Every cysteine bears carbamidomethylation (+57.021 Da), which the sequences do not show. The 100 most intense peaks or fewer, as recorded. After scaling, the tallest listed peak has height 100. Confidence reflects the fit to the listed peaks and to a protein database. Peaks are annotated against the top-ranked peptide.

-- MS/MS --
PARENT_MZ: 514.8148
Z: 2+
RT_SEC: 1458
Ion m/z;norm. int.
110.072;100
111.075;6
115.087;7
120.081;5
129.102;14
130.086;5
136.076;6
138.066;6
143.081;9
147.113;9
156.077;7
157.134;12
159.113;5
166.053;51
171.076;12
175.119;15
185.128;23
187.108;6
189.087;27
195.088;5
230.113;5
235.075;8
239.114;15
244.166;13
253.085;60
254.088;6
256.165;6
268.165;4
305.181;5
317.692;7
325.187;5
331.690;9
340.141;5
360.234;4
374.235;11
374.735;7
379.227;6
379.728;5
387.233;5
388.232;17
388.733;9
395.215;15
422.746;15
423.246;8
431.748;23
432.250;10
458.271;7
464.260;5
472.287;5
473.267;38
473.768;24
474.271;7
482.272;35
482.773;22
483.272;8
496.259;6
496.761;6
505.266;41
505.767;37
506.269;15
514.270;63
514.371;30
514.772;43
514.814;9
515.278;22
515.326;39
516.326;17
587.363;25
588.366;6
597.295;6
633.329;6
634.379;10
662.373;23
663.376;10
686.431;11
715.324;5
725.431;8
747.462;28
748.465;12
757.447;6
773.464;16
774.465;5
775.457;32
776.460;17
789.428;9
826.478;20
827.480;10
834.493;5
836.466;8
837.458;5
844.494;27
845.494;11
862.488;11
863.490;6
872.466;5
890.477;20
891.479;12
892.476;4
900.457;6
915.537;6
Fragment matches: 175.12 is y1 +R; 360.23 is y3 +GK; 587.36 is y6 +AGV; 686.43 is y7 +V; 773.46 is y8 +S; 387.23 is y8++; 844.49 is y9 +A; 915.54 is y10 +A; 458.27 is y10++; 185.13 is b2 +LA; 256.17 is b3 +A; 325.19 is b4-H2O; 157.13 is a2; 514.81 is precursor++; 588.37 is y6 M+1; 774.47 is y8 M+1; 845.49 is y9 M+1
Matches:
* LAASVAGVGKR - firm
Modifications: none; Formula: C44H81N15O13; Calculated monoisotopic mass: 1027.6138 Da; Error: +1.2 ppm; Explained intensity: 13%; Bond coverage: 7 of 10; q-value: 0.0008; Protein match: Ribosomal protein L19 (A0A0F7SLK1); Residues: 13-23; Precursor neutral mass: 1027.615 Da

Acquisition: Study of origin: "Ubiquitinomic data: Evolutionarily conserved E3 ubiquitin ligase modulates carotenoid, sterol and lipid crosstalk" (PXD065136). Sample from Phaffia rhodozyma. The sample: strain: CBS 6938; genotype: wild type; material: cells; time: 12 h culture; extract: K-ε-GG ubiquitin remnant peptide enrichment. Proteins were digested with trypsin. Instrument and fragmentation method: Q Exactive HF-X, HCD.